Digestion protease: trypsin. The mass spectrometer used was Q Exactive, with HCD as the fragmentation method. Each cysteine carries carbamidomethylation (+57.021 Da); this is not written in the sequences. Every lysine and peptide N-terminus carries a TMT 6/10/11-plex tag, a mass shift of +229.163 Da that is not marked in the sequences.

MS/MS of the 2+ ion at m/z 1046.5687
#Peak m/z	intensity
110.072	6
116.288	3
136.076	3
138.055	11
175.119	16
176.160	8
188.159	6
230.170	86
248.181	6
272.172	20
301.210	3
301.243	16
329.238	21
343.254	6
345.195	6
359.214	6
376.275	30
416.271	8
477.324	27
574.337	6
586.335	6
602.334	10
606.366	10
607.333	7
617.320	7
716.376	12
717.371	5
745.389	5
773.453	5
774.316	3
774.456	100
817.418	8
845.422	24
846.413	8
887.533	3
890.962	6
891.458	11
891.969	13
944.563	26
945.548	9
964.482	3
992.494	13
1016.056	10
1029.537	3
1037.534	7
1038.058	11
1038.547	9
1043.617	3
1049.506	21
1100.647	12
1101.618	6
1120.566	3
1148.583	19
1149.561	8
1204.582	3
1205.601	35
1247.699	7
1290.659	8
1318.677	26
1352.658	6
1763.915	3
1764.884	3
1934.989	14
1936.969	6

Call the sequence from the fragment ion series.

The precursor m/z of 1046.5687 at charge 2+ translates to a neutral mass of 2091.123 Da.

Take water plus a proton (19.018) as the start and read the y series from the C-terminus:
y1 376.275: +357.257 = K(+229.16)
y2 477.324: +101.049 = T
y3 606.366: +129.042 = E
y5 774.456: +168.090 = tentatively A + P, order unknown
y6 887.533: +113.077 = L/I
y7 944.563: +57.030 = G
y8 1043.617: +99.054 = V
y9 1100.647: +57.030 = G
y10 1247.699: +147.052 = F
MH+ minus the last y ion: 844.43 = residues left unassigned

b series, read from the N-terminus, starting from a proton (1.007):
b1 329.238: +328.231 = V with the terminal +229.16
b2 416.271: +87.033 = S
b? 602.334: +186.063 = tentatively W, or A + D, or E + G, order unknown
b? 716.376: +114.042 = N
b? 845.422: +129.046 = E
b? 992.494: +147.072 = F
b? 1049.506: +57.012 = G
b? 1148.583: +99.077 = V
b? 1205.601: +57.018 = G
b? 1318.677: +113.076 = L/I

These steps get as far as VS[gap 186.063]NEFGVGL[gap 168.090]ETK, leaving the gaps open. L stands for leucine or isoleucine, which have the same mass.

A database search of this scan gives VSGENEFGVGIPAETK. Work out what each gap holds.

186.063 Da is GE, whose residues add up to 186.064.
168.090 Da is PA, whose residues add up to 168.090.
The whole peptide comes to 2091.125 Da, against 2091.123 measured.

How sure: firm
Peak identities: 774.456 y5, 230.170 intact tag, 1205.601 b10, 376.275 y1, 477.324 y2, 944.563 y7, 1318.677 b11, 845.422 b6, 1049.506 b8, 329.238 b1, 1148.583 b9, 301.243 a1, 992.494 b7, 716.376 b5, 1100.647 y9, 1038.058 precursor-NH3++, 606.366 y3, 602.334 b4, 416.271 b2, 1247.699 y10, 574.337 a4, 1763.915 y15, 887.533 y6, 1043.617 y8